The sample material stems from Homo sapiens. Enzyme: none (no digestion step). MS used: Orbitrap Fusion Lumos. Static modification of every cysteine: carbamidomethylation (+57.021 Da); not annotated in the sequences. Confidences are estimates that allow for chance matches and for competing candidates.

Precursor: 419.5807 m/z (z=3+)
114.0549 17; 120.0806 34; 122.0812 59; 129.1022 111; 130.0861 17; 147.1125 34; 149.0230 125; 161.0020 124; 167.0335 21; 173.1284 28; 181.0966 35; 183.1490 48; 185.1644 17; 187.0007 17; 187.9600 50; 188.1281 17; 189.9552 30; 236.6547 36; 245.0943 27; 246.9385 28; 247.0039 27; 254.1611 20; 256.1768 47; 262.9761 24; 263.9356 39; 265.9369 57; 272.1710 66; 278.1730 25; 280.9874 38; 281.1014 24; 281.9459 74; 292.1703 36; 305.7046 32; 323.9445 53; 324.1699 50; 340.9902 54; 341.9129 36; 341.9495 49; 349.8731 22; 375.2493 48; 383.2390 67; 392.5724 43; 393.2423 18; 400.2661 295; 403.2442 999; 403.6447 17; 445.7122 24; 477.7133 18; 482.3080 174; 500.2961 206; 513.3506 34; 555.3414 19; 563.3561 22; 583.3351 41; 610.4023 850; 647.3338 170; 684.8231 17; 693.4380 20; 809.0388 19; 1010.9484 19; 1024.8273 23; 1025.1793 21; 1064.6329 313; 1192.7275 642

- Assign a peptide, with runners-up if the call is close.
  RVFPM[Oxidation]PLPRK, probability 99%

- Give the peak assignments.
  b2-NH3^2 120.0806 | y1-H2O 129.1022 | y1-NH3 130.0861 | y1 147.1125 | PM[Oxidation] internal 245.0943 | PR internal 254.1611 | b2 256.1768 | y5^2 305.7046 | b5^2 324.1699 | a3 375.2493 | y3-NH3 383.2390 | y3 400.2661 | b3 403.2442 | b4 500.2961 | y4 513.3506 | b5-CH4SO 583.3351 | y5 610.4023 | b5 647.3338 | y6-CH4SO 693.4380

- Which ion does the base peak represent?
  The peak at m/z 403.2442 is assigned to b3, which represents the first 3 residues (RVF), charge 1+.

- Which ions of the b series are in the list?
  b2, b3, b4 and b5.

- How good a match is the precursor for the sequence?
  Compared with the calculated m/z (419.5814), the error amounts to -1.6 ppm.

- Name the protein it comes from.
  Condensin complex subunit 2 (NCAPH, Q15003), residues 32 to 41.